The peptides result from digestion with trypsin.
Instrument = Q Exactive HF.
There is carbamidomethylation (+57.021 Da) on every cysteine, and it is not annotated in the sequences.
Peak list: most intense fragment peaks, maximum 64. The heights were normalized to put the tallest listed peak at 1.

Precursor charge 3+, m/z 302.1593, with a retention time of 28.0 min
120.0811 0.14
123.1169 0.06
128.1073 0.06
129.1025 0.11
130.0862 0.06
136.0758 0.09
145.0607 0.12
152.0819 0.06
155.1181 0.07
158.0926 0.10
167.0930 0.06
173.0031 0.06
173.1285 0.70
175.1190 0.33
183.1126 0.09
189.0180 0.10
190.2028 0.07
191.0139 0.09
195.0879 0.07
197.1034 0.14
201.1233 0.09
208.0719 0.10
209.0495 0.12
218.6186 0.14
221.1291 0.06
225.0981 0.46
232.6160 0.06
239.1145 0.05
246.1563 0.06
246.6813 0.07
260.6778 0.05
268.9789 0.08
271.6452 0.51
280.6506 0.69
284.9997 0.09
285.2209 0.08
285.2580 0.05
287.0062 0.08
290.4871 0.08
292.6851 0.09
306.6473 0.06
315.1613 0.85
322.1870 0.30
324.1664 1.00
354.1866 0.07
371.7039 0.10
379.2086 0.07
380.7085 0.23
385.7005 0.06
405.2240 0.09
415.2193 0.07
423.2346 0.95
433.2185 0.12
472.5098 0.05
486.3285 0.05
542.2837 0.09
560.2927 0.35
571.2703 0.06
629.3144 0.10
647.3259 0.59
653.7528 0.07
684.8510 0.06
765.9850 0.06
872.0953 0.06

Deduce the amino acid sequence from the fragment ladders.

The precursor's neutral mass is 903.456 Da, given m/z 302.1593 and charge 3+.

y series (read from the C-terminus; start 19.018, water plus a proton):
y1 175.1190: +156.1012 = R
y2 322.1870: +147.0680 = F
y3 423.2346: +101.0476 = T
y4 560.2927: +137.0581 = H
y5 647.3259: +87.0332 = S
Remainder from the last y ion to MH+: 257.14 = tentatively E + K, or R + T, order unknown

Result: <gap 257.14>SHTFR, incomplete where a mass is shown.

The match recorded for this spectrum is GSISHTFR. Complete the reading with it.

257.14: GSI, 257.138 by calculation
Total: 903.456 Da calculated, 903.456 Da from the precursor.

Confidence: near certain, 99%
Ions assigned: 175.1190 y1, 322.1870 y2, 423.2346 y3, 560.2927 y4, 280.6506 y4(2+), 647.3259 y5, 324.1664 y5(2+), 380.7085 y6(2+), 145.0607 b2, 158.0926 y1-NH3, 405.2240 y3-H2O, 542.2837 y4-H2O, 271.6452 y4-H2O(2+), 629.3144 y5-H2O, 315.1613 y5-H2O(2+), 371.7039 y6-H2O(2+), 415.2193 y7-H2O(2+), 232.6160 b5-H2O(2+), 173.1285 internal-SI-CO, 183.1126 internal-SI-H2O, 197.1034 internal-SH-CO, 201.1233 internal-SI, 225.0981 internal-SH, 239.1145 internal-HT, 120.0811 immonium F